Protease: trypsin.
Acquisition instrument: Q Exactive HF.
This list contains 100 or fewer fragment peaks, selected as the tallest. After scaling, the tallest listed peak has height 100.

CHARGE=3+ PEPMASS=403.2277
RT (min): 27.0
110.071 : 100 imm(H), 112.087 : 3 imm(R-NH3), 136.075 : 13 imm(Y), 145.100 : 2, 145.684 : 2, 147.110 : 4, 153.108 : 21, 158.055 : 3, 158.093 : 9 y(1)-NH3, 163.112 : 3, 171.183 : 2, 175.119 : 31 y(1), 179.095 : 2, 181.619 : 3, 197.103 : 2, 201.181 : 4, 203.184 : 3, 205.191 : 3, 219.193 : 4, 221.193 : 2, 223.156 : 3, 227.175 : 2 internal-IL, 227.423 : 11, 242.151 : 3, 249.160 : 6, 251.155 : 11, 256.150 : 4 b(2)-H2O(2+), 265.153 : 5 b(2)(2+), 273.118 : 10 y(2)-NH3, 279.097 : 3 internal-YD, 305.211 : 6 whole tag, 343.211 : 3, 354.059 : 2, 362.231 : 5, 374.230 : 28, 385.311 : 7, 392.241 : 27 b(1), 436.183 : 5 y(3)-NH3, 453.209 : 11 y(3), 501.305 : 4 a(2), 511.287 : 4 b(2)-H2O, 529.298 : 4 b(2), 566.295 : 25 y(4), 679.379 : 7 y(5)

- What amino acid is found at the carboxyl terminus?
  The residue is arginine (R).

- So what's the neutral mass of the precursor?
  Taking the proton mass 1.00728 off the m/z and then multiplying by 3 gives 1206.661 Da.

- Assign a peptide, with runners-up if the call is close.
  [iTRAQ8plex]-SHILYDR, probability 95%

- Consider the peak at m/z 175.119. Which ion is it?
  At m/z 175.119 the ion is y(1), which denotes the last residue (R), charge 1+.

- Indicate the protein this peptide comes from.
  AAA+ ATPase domain-containing protein (A0A8C2SC70), residues 488 to 494; number of other genes with the same peptide: 1.

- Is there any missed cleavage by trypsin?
  Missed sites: 0.

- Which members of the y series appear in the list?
  y1, y3, y4 and y5.